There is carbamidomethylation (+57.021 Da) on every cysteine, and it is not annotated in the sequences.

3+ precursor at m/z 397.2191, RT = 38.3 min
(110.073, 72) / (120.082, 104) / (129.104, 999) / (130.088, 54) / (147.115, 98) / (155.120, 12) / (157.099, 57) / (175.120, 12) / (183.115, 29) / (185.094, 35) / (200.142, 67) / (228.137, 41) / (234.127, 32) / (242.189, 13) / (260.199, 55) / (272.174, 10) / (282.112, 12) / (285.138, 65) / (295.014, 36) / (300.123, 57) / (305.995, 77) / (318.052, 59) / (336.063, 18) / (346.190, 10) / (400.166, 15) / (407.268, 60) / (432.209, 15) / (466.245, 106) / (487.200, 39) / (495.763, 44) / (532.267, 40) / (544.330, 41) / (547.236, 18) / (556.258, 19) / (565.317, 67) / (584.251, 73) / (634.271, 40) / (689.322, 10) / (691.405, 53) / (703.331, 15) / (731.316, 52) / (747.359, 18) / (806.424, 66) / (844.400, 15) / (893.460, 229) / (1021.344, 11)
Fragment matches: y1 = 147.12, y2 = 260.20, y3 = 407.27, y4 = 544.33, y5 = 691.41, y6 = 806.42, y7 = 893.46, y8²⁺ = 495.76, b2 = 200.14, y1-H2O = 129.10, y1-NH3 = 130.09, y2-H2O = 242.19, b2-NH3 = 183.12, internal PSD-H2O = 282.11, internal PSD = 300.12, internal DFH = 400.17, internal FHF = 432.21, internal SDFH = 487.20, internal DFHF = 547.24, internal PSDFH = 584.25, imm. H = 110.07, imm. F = 120.08
Best match: AKPSDFHFLK (confident)
Modified residues: none; Matched intensity: 72%; From protein: Serine/threonine-protein kinase Sgk1 (SGK1, O00141); Protein's organism: Homo sapiens; Observed mass: 1188.635 Da; Order not shown by the fragments: A1-K2

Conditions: The origin of the sample is Homo sapiens. Fragmented using HCD.